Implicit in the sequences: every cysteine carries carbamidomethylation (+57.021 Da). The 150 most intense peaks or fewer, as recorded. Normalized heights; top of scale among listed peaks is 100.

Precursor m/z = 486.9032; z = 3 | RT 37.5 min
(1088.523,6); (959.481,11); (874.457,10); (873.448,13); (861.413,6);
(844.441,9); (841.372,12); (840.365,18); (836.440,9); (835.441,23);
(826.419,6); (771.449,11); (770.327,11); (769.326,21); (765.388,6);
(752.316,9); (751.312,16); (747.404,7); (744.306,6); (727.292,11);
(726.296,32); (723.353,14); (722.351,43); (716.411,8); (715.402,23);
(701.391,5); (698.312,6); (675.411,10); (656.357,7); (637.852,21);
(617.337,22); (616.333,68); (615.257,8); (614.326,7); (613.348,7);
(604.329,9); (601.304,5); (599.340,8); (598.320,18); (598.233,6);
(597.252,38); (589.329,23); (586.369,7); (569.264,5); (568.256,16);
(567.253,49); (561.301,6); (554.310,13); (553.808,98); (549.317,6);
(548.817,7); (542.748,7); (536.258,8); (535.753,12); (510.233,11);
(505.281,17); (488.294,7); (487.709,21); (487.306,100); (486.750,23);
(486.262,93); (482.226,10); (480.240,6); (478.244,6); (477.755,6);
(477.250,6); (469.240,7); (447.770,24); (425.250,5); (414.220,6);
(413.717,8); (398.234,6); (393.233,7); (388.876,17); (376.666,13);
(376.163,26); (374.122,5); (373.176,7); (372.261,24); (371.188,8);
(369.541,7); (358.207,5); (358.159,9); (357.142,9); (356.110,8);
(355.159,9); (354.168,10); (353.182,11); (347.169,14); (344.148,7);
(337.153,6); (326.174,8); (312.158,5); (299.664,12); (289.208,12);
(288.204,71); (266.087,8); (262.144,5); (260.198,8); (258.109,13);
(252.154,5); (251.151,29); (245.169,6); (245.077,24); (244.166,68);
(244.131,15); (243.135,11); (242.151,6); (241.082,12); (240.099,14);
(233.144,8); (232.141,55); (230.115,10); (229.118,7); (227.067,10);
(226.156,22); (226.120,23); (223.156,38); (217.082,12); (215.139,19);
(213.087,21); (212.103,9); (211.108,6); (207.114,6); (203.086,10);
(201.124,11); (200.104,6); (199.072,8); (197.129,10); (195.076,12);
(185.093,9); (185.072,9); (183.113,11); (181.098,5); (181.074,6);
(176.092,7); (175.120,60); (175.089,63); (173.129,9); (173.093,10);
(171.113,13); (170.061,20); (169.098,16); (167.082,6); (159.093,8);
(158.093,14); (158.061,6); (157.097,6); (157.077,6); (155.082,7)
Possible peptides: {"QEIEDEVEDKPK": "high, 99%"}
Mods: none | Formula: C61H99N15O26 | Theoretical neutral mass: 1457.6886 Da | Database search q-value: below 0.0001 | Protein: DNA-(apurinic or apyrimidinic site) endonuclease (101739740, A0A8R1WKP2) | Order not shown by the fragments: Q1-E2, E8-D9, P11-K12
Ion assignments:
244.166: y2
372.261: y3
616.333: y5
715.402: y6
358.207: y6++
844.441: y7
959.481: y8
480.240: y8++
1088.523: y9
601.304: y10++
258.109: b2
615.257: b5
744.306: b6
226.156: y2-H2O
598.320: y5-H2O
299.664: y5-H2O++
413.717: y7-H2O++
535.753: y9-H2O++
240.099: b2-H2O
241.082: b2-NH3
353.182: b3-H2O
354.168: b3-NH3
482.226: b4-H2O
597.252: b5-H2O
598.233: b5-NH3
726.296: b6-H2O
230.115: a2
344.148: internal DEV
355.159: internal EDK-H2O
356.110: internal EDE-H2O
358.159: internal IED
373.176: internal EDK
374.122: internal EDE
245.169: y2 isotope
414.220: y7-H2O++ isotope
536.258: y9-H2O++ isotope
617.337: y5 isotope
716.411: y6 isotope

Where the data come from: Sample source (organism): Bombyx mori. Experimental condition: material: whole animal; time: pupa, day 3 post-pupation; stage: pupa. Digestion was done with trypsin. MS instrument: Orbitrap Exploris 480 | fragmentation: HCD.